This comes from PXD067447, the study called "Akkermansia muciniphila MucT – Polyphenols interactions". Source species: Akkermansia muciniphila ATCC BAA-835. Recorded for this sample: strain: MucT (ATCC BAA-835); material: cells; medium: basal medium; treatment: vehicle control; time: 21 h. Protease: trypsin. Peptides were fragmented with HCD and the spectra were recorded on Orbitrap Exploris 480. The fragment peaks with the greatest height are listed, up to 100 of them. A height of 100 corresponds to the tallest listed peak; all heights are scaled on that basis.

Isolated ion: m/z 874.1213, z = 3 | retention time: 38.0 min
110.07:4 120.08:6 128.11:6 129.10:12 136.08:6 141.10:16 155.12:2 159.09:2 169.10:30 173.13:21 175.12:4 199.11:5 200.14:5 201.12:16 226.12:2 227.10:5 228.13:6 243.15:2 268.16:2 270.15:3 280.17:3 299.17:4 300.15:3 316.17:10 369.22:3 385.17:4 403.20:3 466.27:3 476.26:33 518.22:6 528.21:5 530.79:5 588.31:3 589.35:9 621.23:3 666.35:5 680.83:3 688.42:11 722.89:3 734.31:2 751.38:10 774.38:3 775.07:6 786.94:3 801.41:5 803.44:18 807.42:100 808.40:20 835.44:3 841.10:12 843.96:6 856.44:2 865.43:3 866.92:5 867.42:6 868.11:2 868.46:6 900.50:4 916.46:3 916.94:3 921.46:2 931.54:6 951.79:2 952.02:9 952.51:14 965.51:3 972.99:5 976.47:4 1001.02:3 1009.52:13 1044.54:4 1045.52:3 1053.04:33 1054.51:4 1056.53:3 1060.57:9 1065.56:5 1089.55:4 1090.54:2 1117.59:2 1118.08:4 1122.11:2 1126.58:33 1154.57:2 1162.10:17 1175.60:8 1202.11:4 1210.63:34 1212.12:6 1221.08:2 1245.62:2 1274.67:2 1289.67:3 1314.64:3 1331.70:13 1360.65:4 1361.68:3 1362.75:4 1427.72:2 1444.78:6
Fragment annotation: {"y1": 175.12, "y4": 476.26, "y5": 589.35, "y6": 688.42, "y7": 803.44, "y8": 931.54, "y8^2": 466.27, "y9": 1060.57, "y9^2": 530.79, "y10": 1175.60, "y10^2": 588.31, "y11": 1274.67, "y12": 1331.70, "y12^2": 666.35, "y13": 1444.78, "y13^2": 722.89, "y14^2": 786.94, "y15^2": 843.96, "y16^2": 900.50, "y17^2": 952.02, "y18^2": 1009.52, "y19^2": 1053.04, "y20^2": 1126.58, "y21^2": 1162.10, "y21^3": 775.07, "y22^2": 1210.63, "y22^3": 807.42, "y23^3": 841.10, "b2": 201.12, "b4": 369.22, "b12": 1289.67, "y18-17^2": 1001.02, "y19-17^2": 1044.54, "y20-18^2": 1117.59, "y20-17^2": 1118.08, "y22-17^2": 1202.11, "b3-18": 280.17, "b14-18": 1427.72, "a2": 173.13, "prec-18^3": 868.11, "prec-17^3": 868.46, "internal PA-28": 141.10, "internal PA": 169.10, "internal TP": 199.11, "internal IN-28": 200.14, "internal IN": 228.13, "internal NK": 243.15, "internal TPA": 270.15, "internal PAF": 316.17, "internal PAFS": 403.20, "internal PAFSD": 518.22, "imm F": 120.08}
Proposed peptide: VTPAFSDCINKLGVDEKDVIPFGR
How sure: confident, 99%
Next best: none
Molecular formula: C117H186N30O36S | Precursor mass error: +2.1 ppm | Share of listed intensity explained: 73% | Bonds covered: 21 of 23 | Protein match: Formate--tetrahydrofolate ligase (fhs, B2UN63) | Protein's organism: Akkermansia muciniphila | Neutral mass: 2619.342 Da | Stretches of unproven order: P21-G23